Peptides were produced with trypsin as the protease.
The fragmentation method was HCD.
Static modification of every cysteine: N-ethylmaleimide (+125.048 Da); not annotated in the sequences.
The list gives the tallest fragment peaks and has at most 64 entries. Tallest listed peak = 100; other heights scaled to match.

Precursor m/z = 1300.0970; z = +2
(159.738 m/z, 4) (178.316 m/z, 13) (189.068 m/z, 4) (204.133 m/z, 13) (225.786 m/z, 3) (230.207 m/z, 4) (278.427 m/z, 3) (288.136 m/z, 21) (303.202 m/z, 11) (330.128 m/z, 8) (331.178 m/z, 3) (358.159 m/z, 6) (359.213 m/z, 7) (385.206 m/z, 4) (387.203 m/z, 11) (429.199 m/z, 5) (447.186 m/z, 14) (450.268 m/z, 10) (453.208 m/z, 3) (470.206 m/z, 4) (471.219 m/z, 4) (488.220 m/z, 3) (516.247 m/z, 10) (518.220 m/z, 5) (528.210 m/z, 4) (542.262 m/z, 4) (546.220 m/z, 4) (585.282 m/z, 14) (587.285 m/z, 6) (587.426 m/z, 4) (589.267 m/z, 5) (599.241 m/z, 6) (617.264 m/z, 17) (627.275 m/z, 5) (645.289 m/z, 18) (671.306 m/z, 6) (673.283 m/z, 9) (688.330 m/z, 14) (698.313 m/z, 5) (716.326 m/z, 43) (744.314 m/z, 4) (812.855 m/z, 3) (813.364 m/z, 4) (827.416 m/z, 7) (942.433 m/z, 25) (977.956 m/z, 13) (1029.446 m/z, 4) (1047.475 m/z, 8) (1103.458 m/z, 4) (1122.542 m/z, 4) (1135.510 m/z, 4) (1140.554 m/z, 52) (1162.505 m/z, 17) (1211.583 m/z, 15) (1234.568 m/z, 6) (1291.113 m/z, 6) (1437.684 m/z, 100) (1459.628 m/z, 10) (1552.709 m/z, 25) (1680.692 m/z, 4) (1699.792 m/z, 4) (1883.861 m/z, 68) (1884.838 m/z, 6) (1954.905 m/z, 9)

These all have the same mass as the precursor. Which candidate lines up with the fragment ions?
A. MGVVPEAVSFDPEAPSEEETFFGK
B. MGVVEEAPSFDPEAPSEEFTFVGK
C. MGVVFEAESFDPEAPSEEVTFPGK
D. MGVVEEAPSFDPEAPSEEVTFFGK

Pick B, MGVVEEAPSFDPEAPSEEFTFVGK.

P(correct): 0.99
Fragment assignments: 189.068 (b2), 204.133 (y2), 288.136 (b3), 303.202 (y3), 330.128 (internal-EEA), 358.159 (internal-VEE), 385.206 (internal-GVVE), 387.203 (b4), 429.199 (internal-VEEA), 447.186 (internal-PSFD), 450.268 (y4), 516.247 (b5), 627.275 (b6-H2O), 645.289 (b6), 673.283 (internal-PSFDPE), 688.330 (a7), 698.313 (b7-H2O), 716.326 (b7), 827.416 (y7), 942.433 (y17++), 977.956 (y18++), 1047.475 (b10), 1122.542 (y10-H2O), 1140.554 (y10), 1162.505 (b11), 1211.583 (y11), 1234.568 (y23++), 1437.684 (y13), 1459.628 (b14), 1552.709 (y14), 1699.792 (y15), 1883.861 (y17), 1954.905 (y18)